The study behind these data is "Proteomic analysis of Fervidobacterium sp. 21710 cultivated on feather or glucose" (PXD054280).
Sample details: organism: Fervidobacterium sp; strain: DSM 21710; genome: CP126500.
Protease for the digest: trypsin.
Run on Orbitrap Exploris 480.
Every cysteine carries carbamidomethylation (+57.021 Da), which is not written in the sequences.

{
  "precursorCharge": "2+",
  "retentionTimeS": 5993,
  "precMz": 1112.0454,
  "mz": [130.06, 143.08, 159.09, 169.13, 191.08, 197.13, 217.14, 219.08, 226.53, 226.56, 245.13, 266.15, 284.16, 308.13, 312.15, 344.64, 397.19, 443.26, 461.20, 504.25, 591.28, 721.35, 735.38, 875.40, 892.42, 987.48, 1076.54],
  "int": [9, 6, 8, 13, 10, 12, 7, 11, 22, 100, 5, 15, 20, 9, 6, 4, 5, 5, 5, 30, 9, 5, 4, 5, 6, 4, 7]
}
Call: MIDTLFNGLAIEQWSPVSMA
Reliability: 0.90
Matched intensity: 40%
Bond coverage: 8 of 19
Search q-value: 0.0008
Precursor neutral mass: 2222.076 Da
Marked peaks:
159.09  immonium W
217.14  a2
245.13  b2
266.15  internal SPV-H2O
284.16  internal SPV
308.13  y3
461.20  b4
504.25  y5
591.28  y6
721.35  b6
875.40  b8-NH3
892.42  b8
987.48  b9-H2O
1076.54  b10